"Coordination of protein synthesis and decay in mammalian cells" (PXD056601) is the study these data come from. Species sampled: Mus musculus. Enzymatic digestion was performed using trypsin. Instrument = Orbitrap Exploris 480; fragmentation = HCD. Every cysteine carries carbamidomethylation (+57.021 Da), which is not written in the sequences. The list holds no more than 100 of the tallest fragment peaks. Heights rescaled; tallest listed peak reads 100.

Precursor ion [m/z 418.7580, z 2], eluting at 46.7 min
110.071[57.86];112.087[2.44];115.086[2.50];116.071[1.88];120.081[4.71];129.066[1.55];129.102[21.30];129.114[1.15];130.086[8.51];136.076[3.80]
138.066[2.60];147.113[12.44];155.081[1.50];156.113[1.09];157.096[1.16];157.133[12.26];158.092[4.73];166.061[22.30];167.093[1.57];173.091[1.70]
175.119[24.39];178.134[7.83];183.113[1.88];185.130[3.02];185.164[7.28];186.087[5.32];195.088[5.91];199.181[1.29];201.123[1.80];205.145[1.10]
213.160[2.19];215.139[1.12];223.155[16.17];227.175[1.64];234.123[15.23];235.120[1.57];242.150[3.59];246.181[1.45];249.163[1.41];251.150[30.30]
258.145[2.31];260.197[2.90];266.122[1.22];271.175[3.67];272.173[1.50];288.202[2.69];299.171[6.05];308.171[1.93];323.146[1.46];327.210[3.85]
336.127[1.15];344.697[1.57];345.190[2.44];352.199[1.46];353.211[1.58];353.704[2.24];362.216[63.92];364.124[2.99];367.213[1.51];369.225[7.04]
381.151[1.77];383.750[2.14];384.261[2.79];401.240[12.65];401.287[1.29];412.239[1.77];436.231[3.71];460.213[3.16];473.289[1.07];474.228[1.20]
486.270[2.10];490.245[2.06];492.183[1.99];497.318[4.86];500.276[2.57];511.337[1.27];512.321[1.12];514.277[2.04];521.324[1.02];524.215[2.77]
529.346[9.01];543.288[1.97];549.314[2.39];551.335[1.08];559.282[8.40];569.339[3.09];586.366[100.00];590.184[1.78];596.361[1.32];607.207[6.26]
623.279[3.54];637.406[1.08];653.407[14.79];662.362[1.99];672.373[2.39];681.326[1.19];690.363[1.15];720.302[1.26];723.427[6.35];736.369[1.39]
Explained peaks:
| m/z | ion |
|---|---|
| 175.119 | y1 +R |
| 288.202 | y2 +L |
| 401.287 | y3 +L |
| 529.346 | y4 +Q |
| 586.366 | y5 +G |
| 723.427 | y6 +H |
| 362.216 | y6^2 |
| 251.150 | b2 +LH |
| 308.171 | b3 +G |
| 436.231 | b4 +Q |
| 549.314 | b5 +L |
| 158.092 | y1-NH3 |
| 271.175 | y2-NH3 |
| 384.261 | y3-NH3 |
| 511.337 | y4-H2O |
| 512.321 | y4-NH3 |
| 569.339 | y5-NH3 |
| 353.704 | y6-NH3^2 |
| 223.155 | a2 |
| 167.093 | int(HG-CO) |
| 186.087 | int(GQ) |
| 195.088 | int(HG) |
| 199.181 | int(LL-CO) |
| 227.175 | int(LL) |
| 299.171 | int(GQL) |
| 323.146 | int(HGQ) |
| 110.071 | imm H |
| 112.087 | imm R-NH3 |
| 129.114 | imm R |
Proposed peptides:
1. LHGQLLR (0.99)
Modified residues: none; Formula: C37H65N13O9; Theoretical neutral mass: 835.5028 Da; Precursor error: -1.6 ppm; Share of listed intensity explained: 57%; Bonds covered: 6 of 6; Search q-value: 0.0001; Protein: Golgi integral membrane protein 4 (Golim4, Q8BXA1); Observed mass: 835.501 Da
Probable co-eluting peptide: AIGVKPPR [z=2] - b2 185.130, b3 242.150, y2 272.173, y3 369.225, y4 497.318, y6 653.407